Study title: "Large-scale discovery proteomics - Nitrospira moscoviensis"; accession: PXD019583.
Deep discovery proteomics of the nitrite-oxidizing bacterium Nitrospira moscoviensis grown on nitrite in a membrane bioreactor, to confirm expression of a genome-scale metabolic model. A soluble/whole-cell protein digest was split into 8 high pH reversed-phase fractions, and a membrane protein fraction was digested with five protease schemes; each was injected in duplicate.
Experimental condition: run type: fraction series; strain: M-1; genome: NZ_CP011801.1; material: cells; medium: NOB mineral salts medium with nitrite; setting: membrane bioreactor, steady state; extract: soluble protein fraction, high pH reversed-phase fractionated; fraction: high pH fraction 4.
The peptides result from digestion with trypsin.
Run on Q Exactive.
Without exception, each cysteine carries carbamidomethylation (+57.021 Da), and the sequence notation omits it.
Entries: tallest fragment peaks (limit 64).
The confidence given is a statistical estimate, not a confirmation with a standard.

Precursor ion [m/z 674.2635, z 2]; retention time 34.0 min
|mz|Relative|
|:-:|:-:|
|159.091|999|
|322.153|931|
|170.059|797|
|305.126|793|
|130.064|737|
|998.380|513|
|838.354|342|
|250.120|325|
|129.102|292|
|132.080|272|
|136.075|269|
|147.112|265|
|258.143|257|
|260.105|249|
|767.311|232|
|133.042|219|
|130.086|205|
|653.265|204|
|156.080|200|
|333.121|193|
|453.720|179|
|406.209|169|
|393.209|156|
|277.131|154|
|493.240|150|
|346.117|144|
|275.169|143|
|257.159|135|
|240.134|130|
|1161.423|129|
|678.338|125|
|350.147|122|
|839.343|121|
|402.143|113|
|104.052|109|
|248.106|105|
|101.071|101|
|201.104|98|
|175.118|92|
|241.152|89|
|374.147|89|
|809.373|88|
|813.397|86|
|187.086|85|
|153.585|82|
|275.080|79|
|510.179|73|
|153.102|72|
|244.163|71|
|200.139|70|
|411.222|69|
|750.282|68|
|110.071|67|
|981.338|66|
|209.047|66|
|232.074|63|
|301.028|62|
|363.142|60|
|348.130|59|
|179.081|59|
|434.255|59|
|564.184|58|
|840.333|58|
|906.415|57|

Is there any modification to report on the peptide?
No, none to report.

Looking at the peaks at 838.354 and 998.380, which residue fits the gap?
A residue mass of 160.031, that of cysteine (C) with carbamidomethylation, matches the observed gap of 160.026.

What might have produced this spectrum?
WYCANCSMQK
How sure: secure
Lower-ranked matches: none close

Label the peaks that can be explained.
101.07 [Q immonium], 104.05 [M immonium], 129.10 [y1-18], 130.09 [y1-17], 133.04 [C(cam) immonium], 136.08 [Y immonium], 147.11 [y1], 159.09 [W immonium], 232.07 [internal-CA], 257.16 [y2-18], 258.14 [y2-17], 260.11 [internal-MQ], 275.08 [internal-NC], 275.17 [y2], 322.15 [a2], 346.12 [internal-CAN], 350.15 [b2], 406.21 [y3], 493.24 [y4], 510.18 [b3], 653.27 [y5], 750.28 [y6-17], 767.31 [y6], 838.35 [y7], 998.38 [y8]

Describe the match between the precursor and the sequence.
The error is -6.0 ppm, given a calculated m/z of 674.2676.